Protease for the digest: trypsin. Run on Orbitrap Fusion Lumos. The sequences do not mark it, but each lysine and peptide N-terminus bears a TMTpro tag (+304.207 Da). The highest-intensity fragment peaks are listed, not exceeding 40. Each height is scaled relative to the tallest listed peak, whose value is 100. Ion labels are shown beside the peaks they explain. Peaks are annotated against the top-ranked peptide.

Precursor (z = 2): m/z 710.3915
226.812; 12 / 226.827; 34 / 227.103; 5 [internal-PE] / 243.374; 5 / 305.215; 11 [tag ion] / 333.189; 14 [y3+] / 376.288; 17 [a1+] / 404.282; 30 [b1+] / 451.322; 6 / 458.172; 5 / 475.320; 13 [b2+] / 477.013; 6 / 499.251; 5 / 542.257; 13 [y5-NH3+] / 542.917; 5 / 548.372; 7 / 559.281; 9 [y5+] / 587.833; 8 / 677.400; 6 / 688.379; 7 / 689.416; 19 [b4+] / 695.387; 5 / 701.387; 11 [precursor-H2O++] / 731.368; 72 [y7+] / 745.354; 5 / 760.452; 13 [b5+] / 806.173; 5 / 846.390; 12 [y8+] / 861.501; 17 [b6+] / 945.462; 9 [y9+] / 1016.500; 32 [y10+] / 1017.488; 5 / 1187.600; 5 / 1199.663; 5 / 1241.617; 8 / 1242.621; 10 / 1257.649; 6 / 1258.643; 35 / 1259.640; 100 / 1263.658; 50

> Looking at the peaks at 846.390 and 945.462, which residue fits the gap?
The separation is 99.072, consistent with valine (V) at residue mass 99.068.

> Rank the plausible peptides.
VAVN(deam)ATPESAR
Match probability: 0.99

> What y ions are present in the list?
y3, y5, y7, y8, y9 and y10.